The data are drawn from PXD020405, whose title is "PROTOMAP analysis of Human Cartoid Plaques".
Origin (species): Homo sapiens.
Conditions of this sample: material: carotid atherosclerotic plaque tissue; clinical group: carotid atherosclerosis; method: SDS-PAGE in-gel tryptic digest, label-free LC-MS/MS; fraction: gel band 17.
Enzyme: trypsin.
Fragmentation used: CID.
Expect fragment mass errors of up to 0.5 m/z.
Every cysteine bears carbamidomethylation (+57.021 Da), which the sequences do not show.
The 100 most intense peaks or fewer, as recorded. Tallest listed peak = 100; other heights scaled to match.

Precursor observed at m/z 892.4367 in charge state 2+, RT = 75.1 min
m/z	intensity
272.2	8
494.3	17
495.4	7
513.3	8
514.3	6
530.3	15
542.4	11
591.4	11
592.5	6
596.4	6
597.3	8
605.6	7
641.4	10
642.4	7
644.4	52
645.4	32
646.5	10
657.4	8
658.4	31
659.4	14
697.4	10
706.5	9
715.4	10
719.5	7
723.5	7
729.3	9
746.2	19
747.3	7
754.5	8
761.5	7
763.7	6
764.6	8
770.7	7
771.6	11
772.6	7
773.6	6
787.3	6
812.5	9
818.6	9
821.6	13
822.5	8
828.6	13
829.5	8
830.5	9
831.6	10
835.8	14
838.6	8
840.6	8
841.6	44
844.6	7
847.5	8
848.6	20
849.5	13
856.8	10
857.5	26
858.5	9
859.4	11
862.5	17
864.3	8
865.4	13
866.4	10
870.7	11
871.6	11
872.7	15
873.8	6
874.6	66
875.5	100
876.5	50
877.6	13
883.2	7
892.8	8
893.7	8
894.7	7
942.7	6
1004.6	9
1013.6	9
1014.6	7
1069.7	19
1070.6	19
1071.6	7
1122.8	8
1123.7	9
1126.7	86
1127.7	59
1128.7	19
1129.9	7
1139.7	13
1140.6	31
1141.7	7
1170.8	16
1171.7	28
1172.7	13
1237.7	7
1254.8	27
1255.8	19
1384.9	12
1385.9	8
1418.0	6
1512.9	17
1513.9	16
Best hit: AACQVQPSATLDAAQPR
Match probability: 99%
Lower-ranked matches: none close
Modifications: only the fixed ones; Elemental formula: C73H122N24O26S; Mass error: -5.3 ppm; Share of listed intensity explained: 23%; Backbone bonds with an ion: 10 of 16; Protein match: Extracellular superoxide dismutase [Cu-Zn] (SOD3, P08294); Peptide ends: one end was not made by the enzyme; Residues whose order the peaks leave open: C3-V5, P7-S8, P16-R17
Identified fragments: y2 272.2, b5-NH3 513.3, b5 530.3, y5 542.4, b6-NH3 641.4, y6 657.4, b6 658.4, b6 isotope 659.4, y7 770.7, y15^2+ 821.6, y8 871.6, y9 942.7, b10 1014.6, y11 1126.7, y12-NH3 1237.7, y12 1254.8, y12 isotope 1255.8, b14 1384.9, b14 isotope 1385.9, b15 1512.9, b15 isotope 1513.9